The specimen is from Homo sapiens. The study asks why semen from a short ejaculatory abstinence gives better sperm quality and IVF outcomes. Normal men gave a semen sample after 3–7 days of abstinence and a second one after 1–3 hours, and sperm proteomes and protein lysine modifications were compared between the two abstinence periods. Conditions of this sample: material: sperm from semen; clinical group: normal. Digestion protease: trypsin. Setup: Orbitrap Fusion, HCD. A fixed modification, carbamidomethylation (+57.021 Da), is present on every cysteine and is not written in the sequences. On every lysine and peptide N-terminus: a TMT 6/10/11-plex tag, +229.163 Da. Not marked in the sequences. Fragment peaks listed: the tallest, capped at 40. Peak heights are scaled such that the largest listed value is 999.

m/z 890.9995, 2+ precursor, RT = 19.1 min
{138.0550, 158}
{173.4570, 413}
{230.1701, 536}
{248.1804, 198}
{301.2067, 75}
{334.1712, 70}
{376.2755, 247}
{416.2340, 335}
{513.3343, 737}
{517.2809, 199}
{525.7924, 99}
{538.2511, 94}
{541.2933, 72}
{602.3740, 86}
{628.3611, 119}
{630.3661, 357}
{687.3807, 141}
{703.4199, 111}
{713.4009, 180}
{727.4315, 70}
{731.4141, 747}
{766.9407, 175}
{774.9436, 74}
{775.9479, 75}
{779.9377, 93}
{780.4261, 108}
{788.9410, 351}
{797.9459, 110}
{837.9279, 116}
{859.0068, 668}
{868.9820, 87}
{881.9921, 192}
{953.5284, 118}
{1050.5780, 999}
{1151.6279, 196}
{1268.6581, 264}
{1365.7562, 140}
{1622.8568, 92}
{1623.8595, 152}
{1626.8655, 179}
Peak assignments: {"230.17": "tag ion", "301.21": "b1", "376.28": "y1", "416.23": "b2", "513.33": "y2", "517.28": "b3", "525.79": "y7++", "538.25": "internal-PPEVD", "602.37": "a4", "628.36": "y3", "630.37": "b4", "703.42": "a5", "713.40": "b5-H2O", "727.43": "y4", "731.41": "b5", "881.99": "prec-H2O++", "953.53": "y6", "1050.58": "y7", "1151.63": "y8", "1268.66": "b10", "1365.76": "y10"}
Leading candidate: ADTLTPPEVDHK
Confidence: 99%
Could also be: none
PTMs: only the fixed ones; Formula: C73[13C]8H131N17[15N]2O25; Calculated monoisotopic mass: 1779.9773 Da; Share of listed intensity explained: 64%; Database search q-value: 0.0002; Protein's organism: Homo sapiens; Precursor neutral mass: 1779.984 Da; Residues the ladder does not order: P7-E8